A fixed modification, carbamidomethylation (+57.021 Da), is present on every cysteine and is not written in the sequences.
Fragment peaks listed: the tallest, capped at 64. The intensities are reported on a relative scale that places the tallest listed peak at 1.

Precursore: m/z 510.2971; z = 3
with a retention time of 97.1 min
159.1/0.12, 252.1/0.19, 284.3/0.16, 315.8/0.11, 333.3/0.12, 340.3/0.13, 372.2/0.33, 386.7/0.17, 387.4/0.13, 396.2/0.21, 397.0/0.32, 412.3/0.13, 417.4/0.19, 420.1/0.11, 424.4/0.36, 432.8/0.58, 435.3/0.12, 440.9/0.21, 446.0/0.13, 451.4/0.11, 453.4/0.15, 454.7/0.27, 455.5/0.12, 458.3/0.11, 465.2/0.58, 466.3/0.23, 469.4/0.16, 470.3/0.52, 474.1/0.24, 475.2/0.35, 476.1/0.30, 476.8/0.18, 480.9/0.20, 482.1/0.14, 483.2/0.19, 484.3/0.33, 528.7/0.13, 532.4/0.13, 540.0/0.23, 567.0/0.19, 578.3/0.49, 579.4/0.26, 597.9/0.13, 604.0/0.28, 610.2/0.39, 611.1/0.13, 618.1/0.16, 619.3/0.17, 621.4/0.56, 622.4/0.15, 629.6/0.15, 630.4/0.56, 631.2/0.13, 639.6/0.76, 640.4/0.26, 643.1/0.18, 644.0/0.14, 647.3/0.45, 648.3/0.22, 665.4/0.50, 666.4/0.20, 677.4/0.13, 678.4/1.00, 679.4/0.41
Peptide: HTIIISWGGVNVPK[Label:13C(6)15N(2)] (almost certain, 99%)
Share of listed intensity explained: 36%; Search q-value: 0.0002; From protein: Filamin-C (FLNC, Q14315); Location: 738-751; Observed mass: 1527.869 Da
Fragment assignments:
678.4 y(7)
639.6 b(12)++
432.8 y(8)++
465.2 y(4) or b(4)
621.4 y(6)
665.4 b(6)
578.3 b(5)
679.4 y(7) M+1
454.7 b(8)++
666.4 b(6) M+1
483.2 b(9)++
252.1 y(2)
622.4 y(6) M+1
159.1 imm(W)

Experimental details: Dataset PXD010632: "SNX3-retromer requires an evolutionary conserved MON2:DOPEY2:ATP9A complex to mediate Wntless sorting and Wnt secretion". The sample originates from Homo sapiens. The study identifies interaction partners of the retromer-associated sorting nexin SNX3 in human cells to understand how SNX3-retromer sorts the Wnt chaperone Wntless. GFP, GFP-SNX3 and GFP-SNX12 expressing RPE-1 cells were SILAC-labelled, immunoisolated with GFP traps, pooled and analysed together in one multiplexed LC-MS/MS dataset. Sample conditions: strain: RPE-1; material: cell lysate; extract: GFP nanotrap immunoprecipitation; silac channels: GFP (light), GFP-SNX3 (medium), GFP-SNX12 (heavy). Peptides were generated by digestion with trypsin. Instrument used: LTQ Orbitrap Velos. Fragmentation used: CID. Fragments were measured at unit resolution, so match them within 0.5 m/z.